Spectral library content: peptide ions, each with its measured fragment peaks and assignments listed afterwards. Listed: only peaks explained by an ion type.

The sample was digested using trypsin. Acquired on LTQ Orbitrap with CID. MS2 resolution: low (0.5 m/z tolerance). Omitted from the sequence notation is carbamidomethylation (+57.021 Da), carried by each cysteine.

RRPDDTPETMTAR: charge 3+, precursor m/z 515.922
175.10 3 y1
263.30 39 b4++
296.28 3 b2-NH3
320.81 100 b5++
478.39 3 y4
579.36 12 y5
580.48 3 y5 isotope
805.47 12 y7
806.52 4 y7 isotope
906.49 27 y8
907.65 10 y8 isotope
1021.54 9 y9
1022.59 3 y9 isotope
Probability correct: 99%

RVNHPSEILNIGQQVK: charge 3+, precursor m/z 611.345
410.88 61 b7++
450.40 5 y8++
467.31 59 b8++
507.34 67 b4
508.43 7 b4 isotope
523.82 45 b9++
559.42 58 y5
581.00 100 b10++
637.62 65 b11++
663.43 31 y12++
665.93 15 b12++
672.51 24 y6
731.91 5 y13++
786.46 60 y7
787.64 9 y7 isotope
820.57 14 b7
843.50 53 b15++
882.60 6 y8-NH3
899.59 29 y8
933.59 9 b8
1012.66 6 y9
1141.74 8 y10
Probability correct: 99%

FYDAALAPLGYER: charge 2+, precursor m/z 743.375
426.21 23 b3
524.31 11 y4
663.34 17 b6-H2O
681.37 17 b6
805.53 100 y7
806.56 12 y7 isotope
918.55 87 y8
989.72 11 y9
Probability correct: 99%

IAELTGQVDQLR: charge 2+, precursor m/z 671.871
288.38 5 y2
314.23 13 b3
416.48 17 y3
427.34 8 b4
458.81 6 y8++
510.36 15 b5-H2O
528.46 12 b5
531.50 51 y4
567.42 5 b6-H2O
580.07 18 y10++
585.38 6 b6
615.36 6 y11++
630.46 36 y5
662.95 30 precursor-H2O++
695.60 7 b7-H2O
713.57 5 b7
758.64 18 y6
794.56 8 b8-H2O
798.47 9 y7-NH3
812.52 17 b8
815.46 100 y7
816.47 8 y7 isotope
916.59 78 y8
927.63 10 b9
1011.70 5 y9-H2O
1029.64 23 y9
1055.52 12 b10
1150.62 5 b11-H2O
1158.59 6 y10
1168.58 14 b11
Probability correct: 99%

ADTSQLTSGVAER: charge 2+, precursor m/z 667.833
304.25 10 y2
375.23 54 y3 or b4
456.33 3 y4-H2O
474.31 12 y4
485.18 11 b5-H2O
503.19 14 b5
531.41 50 y5
532.40 3 y5 isotope
566.05 25 y11-H2O++
574.77 10 y11++
598.35 18 b6-H2O
616.31 35 b6
618.39 61 y6
619.31 6 y6 isotope
658.75 41 precursor-H2O++
699.42 17 b7-H2O
717.45 13 b7
719.44 100 y7
720.39 8 y7 isotope
786.38 20 b8-H2O
804.44 13 b8
832.55 64 y8
833.62 5 y8 isotope
843.47 6 b9-H2O
861.59 4 b9
942.46 22 b10-H2O
960.54 56 y9
961.57 5 y9 isotope
1013.59 4 b11-H2O
1031.55 9 b11
1047.57 10 y10
Probability correct: 99%